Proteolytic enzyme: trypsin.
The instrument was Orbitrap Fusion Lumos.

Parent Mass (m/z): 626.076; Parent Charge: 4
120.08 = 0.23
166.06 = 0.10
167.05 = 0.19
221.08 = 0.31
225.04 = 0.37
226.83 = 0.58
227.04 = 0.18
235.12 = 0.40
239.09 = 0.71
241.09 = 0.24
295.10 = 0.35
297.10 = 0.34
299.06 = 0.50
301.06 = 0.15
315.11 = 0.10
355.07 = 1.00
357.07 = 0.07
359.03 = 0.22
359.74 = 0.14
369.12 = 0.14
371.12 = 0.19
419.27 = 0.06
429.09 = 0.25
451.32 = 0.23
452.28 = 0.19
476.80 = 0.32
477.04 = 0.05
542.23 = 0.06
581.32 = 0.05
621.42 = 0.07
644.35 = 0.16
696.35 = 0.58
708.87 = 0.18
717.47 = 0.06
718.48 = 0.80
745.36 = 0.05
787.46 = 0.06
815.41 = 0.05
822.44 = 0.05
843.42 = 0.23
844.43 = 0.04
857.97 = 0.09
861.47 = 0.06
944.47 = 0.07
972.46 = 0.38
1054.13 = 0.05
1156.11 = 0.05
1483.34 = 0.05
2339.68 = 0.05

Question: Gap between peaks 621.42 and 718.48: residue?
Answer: The gap amounts to 97.06; the matching residue is proline (P) at residue mass 97.05.

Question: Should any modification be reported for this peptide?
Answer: Yes, this peptide has a TMTpro tag on the N-terminus and a TMTpro tag on K16.

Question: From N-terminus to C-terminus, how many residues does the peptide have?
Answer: It contains 16 residues.

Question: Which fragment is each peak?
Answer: 451.32 is y(1) +K[TMTpro], 621.42 is y(3) +GI, 718.48 is y(4) +P, 359.74 is y(4)++, 476.80 is y(6)++ +PH, 644.35 is y(9)++ +GYD, 708.87 is y(10)++ +E, 452.28 is b(1) +[TMTpro]-F, 581.32 is b(2) +E, 696.35 is b(3) +D, 843.42 is b(4) +F, 972.46 is b(5) +E, 944.47 is a(5), 120.08 is immonium F

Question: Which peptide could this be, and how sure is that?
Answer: {"[TMTpro]-FEDFEIEGYDPHPGIK[TMTpro]": "high"}

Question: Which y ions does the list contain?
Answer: y1, y3, y4, y6, y9 and y10.

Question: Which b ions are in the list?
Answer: b1, b2, b3, b4 and b5.

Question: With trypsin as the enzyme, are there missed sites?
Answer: Zero.

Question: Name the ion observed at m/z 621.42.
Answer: m/z: 621.42 | Ion: y(3) | Description: the last 3 residues (GIK), charge 1+